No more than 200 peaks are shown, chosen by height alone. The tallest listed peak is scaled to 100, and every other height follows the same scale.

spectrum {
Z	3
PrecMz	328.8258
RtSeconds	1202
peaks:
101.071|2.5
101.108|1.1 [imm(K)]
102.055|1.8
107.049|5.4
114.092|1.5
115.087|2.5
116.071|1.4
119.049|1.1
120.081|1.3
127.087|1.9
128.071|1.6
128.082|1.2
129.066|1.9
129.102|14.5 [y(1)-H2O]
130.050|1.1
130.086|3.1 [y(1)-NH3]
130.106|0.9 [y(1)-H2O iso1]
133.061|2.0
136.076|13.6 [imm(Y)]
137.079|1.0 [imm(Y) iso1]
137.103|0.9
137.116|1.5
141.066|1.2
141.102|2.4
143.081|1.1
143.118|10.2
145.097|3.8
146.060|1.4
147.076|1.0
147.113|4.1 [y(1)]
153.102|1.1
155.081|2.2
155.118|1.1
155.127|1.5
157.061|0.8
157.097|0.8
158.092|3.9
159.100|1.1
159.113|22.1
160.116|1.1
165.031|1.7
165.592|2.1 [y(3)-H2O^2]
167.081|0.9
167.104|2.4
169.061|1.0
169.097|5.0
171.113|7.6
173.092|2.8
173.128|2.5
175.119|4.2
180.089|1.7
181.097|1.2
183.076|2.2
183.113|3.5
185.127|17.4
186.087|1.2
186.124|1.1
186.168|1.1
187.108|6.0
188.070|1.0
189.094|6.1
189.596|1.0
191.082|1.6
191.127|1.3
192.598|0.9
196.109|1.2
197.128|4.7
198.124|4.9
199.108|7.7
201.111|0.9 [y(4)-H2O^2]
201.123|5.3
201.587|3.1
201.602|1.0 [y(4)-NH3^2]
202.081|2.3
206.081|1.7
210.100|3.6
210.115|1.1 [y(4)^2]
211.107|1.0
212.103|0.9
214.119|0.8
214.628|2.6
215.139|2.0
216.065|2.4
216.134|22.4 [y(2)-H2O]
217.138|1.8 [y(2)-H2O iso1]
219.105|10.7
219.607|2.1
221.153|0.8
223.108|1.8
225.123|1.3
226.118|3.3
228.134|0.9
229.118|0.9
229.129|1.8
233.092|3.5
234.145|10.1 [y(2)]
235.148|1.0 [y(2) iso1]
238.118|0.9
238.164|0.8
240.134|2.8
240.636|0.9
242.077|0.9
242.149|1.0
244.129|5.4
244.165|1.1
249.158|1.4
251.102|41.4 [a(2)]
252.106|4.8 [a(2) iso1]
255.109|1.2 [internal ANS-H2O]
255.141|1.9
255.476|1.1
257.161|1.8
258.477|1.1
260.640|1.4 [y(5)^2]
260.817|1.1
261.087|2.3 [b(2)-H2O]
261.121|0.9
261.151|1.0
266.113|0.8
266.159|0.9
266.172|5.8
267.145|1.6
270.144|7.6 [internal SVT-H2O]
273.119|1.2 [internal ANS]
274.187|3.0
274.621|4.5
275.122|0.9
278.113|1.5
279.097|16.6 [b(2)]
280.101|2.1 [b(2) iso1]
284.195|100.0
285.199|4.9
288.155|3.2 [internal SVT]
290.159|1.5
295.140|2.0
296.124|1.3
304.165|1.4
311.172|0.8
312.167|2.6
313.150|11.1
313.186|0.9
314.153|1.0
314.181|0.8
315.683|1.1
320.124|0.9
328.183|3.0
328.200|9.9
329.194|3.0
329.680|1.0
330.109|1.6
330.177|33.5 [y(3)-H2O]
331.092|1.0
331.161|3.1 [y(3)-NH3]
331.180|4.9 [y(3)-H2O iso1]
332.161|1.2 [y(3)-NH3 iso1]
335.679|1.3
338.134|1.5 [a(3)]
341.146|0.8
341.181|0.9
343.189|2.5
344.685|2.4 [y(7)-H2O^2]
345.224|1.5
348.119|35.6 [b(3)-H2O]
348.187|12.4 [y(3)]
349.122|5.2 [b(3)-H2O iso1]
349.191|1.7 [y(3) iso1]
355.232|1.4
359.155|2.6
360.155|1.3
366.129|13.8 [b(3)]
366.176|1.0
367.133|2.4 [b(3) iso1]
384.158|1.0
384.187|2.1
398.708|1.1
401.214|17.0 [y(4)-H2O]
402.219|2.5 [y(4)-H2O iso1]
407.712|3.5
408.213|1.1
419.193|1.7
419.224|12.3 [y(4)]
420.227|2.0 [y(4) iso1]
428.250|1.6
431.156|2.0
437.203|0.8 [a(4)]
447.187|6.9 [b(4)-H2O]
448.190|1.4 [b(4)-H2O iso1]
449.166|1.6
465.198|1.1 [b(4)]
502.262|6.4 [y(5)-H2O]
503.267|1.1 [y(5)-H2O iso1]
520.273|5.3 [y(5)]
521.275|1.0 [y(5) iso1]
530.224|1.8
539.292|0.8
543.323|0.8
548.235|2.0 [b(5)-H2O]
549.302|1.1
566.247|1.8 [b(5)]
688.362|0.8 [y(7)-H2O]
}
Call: DYSVTANSK
Posterior probability: 0.99
Alternative assignments: n/a
Formula: C41H65N11O17; Mass error: -0.4 ppm; Bond coverage: 7 of 8; Organism: Homo sapiens; Order taken from the database: D1-Y2

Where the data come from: The sample was obtained from Homo sapiens. Digested with trypsin. The data were collected using HCD fragmentation.